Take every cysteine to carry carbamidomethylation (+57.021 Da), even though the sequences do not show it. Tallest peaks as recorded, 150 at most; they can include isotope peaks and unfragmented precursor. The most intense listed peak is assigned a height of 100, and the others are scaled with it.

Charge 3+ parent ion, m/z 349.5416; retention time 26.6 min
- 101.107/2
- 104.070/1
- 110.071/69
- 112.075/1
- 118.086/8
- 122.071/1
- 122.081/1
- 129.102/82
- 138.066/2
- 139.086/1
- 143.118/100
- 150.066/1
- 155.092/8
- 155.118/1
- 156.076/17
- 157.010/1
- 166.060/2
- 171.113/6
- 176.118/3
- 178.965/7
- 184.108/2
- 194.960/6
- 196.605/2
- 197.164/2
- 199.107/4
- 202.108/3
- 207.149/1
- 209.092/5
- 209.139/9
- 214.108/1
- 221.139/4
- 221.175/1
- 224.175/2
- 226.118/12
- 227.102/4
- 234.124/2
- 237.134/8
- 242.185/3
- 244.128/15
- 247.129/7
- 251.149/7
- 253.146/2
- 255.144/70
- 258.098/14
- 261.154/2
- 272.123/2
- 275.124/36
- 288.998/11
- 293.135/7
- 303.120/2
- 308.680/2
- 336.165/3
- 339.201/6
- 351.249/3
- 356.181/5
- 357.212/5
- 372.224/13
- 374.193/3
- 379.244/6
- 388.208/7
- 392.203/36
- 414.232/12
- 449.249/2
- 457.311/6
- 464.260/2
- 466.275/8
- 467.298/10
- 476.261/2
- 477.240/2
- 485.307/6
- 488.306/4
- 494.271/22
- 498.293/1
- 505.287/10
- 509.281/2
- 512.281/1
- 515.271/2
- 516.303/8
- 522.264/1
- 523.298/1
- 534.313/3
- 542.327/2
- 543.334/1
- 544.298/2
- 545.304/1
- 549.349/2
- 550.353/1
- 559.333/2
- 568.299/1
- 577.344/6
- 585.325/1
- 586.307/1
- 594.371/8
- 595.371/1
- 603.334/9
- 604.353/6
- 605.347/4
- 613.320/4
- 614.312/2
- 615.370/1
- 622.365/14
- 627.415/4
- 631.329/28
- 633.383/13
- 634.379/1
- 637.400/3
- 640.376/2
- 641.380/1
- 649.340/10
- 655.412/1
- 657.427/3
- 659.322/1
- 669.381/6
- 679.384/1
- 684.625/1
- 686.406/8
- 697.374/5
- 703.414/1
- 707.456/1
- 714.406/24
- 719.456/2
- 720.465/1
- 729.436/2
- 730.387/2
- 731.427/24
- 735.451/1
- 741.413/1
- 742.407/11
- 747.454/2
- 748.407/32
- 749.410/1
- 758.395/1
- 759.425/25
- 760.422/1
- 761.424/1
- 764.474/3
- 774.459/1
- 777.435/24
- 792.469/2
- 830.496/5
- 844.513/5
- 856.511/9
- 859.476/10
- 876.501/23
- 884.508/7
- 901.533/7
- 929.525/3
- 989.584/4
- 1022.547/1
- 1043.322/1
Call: GLKDKIHHV
Probability: 99%
Could also be: none
Modified residues: none; Calculated monoisotopic mass: 1045.6033 Da; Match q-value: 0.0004; From protein: Ganglioside-induced differentiation-associated protein 2 (GDAP2, Q9NXN4); Protein positions: 447-455
Annotated peaks: 118.086 = y(1) | 255.144 = y(2) | 392.203 = y(3) | 196.605 = y(3)^2+ | 505.287 = y(4) | 253.146 = y(4)^2+ | 633.383 = y(5) | 748.407 = y(6) | 876.501 = y(7) | 989.584 = y(8) | 171.113 = b(2) | 414.232 = b(4) | 542.327 = b(5) | 655.412 = b(6) | 792.469 = b(7) | 929.525 = b(8) | 237.134 = y(2)-H2O | 374.193 = y(3)-H2O | 308.680 = y(5)-NH3^2+ | 859.476 = y(7)-NH3 | 199.107 = b(4)-NH3^2+ | 637.400 = b(6)-H2O | 774.459 = b(7)-H2O | 143.118 = a(2) | 627.415 = a(6) | 764.474 = a(7) | 901.533 = a(8) | 357.212 = LKD internal | 372.224 = KDK internal | 379.244 = KIH internal | 388.208 = IHH internal | 485.307 = LKDK internal | 494.271 = DKIH internal | 516.303 = KIHH internal | 101.107 = immonium K | 110.071 = immonium H | 543.334 = b(5) iso1 | 749.410 = y(6) iso1

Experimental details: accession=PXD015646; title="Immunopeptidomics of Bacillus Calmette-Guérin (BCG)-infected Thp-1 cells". Sample conditions: organism: Homo sapiens infected with Mycobacterium bovis BCG; strain: THP-1; material: macrophage-like cells (PMA-differentiated); treatment: infection with BCG-GFP; extract: HLA class I-bound peptides (W6/32 immunoprecipitation); fraction: pooled odd HPLC fractions. Take into account that no protease digestion was applied to these peptides. What were the spectra measured on? Orbitrap Fusion Lumos.